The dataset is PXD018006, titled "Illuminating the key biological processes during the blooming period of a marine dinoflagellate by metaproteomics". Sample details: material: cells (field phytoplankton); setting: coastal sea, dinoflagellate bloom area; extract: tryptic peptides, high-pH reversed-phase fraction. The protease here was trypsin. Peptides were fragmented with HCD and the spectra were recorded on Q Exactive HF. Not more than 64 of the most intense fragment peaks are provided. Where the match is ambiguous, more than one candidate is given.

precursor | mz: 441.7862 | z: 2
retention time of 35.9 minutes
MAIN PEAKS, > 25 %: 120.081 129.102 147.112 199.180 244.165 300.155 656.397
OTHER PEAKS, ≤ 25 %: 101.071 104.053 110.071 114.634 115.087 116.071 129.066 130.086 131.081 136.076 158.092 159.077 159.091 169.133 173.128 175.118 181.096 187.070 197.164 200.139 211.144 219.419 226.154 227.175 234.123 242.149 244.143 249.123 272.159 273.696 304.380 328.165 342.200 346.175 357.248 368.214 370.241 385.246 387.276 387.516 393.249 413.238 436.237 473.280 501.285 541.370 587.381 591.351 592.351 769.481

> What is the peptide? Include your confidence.
ILDALLPK
Assignment confidence: 99%
Other possibilities: none

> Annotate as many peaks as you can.
y_1 (147.112), y_2 (244.165), y_3 (357.248), y_5 (541.370), y_6 (656.397), y_7 (769.481), y_7^2 (385.246), b_2 (227.175), b_3 (342.200), b_4 (413.238), y_1-18 (129.102), y_1-17 (130.086), y_2-18 (226.154), a_2 (199.180), int(DA-28) (159.077), int(DA) (187.070), int(LP) (211.144), int(LDA) (300.155)

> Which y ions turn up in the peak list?
y1, y2, y3, y5, y6 and y7.